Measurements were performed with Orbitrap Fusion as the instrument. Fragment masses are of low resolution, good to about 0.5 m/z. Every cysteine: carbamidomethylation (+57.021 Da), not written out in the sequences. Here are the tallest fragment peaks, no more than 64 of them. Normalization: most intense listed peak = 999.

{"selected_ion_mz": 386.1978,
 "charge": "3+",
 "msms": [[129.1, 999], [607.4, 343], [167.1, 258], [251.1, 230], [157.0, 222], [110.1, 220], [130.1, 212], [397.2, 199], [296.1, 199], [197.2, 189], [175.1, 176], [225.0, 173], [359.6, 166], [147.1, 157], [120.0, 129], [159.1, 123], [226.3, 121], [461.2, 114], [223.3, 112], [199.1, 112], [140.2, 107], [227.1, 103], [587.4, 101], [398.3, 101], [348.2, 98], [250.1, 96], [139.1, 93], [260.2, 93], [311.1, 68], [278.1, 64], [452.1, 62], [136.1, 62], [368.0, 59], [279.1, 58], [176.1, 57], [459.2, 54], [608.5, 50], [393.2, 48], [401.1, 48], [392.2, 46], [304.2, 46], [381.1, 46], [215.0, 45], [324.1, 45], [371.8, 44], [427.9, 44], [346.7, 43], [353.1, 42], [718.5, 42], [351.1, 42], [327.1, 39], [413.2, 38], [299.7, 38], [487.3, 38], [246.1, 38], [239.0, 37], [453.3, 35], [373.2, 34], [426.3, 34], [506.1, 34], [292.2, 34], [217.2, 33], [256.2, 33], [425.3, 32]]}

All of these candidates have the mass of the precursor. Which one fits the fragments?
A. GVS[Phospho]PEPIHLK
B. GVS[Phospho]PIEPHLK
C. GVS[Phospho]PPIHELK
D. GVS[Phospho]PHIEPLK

Choice A (GVS[Phospho]PEPIHLK). Matching the b and y ions to the spectrum gives 10 for A, 8 for B, 6 for C and 8 for D.

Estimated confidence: 98%
Identified fragments:
  110.1 H immonium
  129.1 a2 or y1-18
  139.1 b2-18
  147.1 y1
  157.0 b2
  199.1 y3(2+)
  260.2 y2
  296.1 a3
  304.2 y5(2+)
  397.2 y3
  607.4 y5
  608.5 y5 isotope